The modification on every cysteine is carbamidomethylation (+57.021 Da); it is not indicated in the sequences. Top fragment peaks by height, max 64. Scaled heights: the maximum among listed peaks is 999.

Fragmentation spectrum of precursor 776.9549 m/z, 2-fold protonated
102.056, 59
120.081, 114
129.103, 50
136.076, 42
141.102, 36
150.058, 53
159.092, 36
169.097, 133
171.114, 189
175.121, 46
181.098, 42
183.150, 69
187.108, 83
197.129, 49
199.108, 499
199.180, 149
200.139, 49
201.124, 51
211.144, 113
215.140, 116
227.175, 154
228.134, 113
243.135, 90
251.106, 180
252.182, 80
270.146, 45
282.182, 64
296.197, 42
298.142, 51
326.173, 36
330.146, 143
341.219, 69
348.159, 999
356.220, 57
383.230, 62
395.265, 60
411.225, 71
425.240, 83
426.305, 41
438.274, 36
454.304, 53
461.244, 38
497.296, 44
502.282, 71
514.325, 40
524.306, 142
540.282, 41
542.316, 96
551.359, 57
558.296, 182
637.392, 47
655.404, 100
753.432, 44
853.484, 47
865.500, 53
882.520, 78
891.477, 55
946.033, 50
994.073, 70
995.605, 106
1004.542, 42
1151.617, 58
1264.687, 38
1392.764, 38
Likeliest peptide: LIESVLLNIPLPTM
Posterior probability: 0.99
Elemental formula: C72H125N15O20S
Calculated monoisotopic mass: 1551.8946 Da
Mass error: +0.4 ppm
Bonds covered: 10 of 13
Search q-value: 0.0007
Protein match: GmrSD restriction endonucleases N-terminal domain-containing protein (AXG93_593s1170, A0A176WQT5)
Protein positions: 157-170
Protein's organism: Marchantia polymorpha
Precursor neutral mass: 1551.895 Da
Cleavage: one end was not made by the enzyme
Stretches of unproven order: S4-V5, L7-N8
Fragment assignments: 150.058 y(1); 251.106 y(2); 348.159 y(3); 461.244 y(4); 558.296 y(5); 227.175 b(2); 356.220 b(3); 542.316 b(5); 655.404 b(6); 882.520 b(8); 995.605 b(9); 330.146 y(3)-H2O; 540.282 y(5)-H2O; 425.240 b(4)-H2O; 524.306 b(5)-H2O; 637.392 b(6)-H2O; 865.500 b(8)-NH3; 199.180 a(2); 514.325 a(5); 169.097 int(SV-H2O); 171.114 int(PT-CO); 181.098 int(PT-H2O); 183.150 int(IP-CO); 187.108 int(SV); 199.108 int(PT); 200.139 int(LN-CO); 211.144 int(IP); 215.140 int(IE-CO); 228.134 int(LN); 243.135 int(IE); 341.219 int(LLN); 438.274 int(LNIP); 454.304 int(LLNI); 102.056 imm. E

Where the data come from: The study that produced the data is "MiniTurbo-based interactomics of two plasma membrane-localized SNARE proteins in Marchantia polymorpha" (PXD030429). The sample material stems from Marchantia polymorpha. The study sets up miniTurbo-based proximity biotin labelling in the liverwort Marchantia polymorpha, using the plasma membrane SNARE proteins MpSYP12A and MpSYP13B as baits. Streptavidin pulldowns are compared with a Myc co-immunoprecipitation approach to identify candidate interactors of each SNARE. The protease here was trypsin. Fragmentation was carried out by HCD, with Q Exactive as the instrument.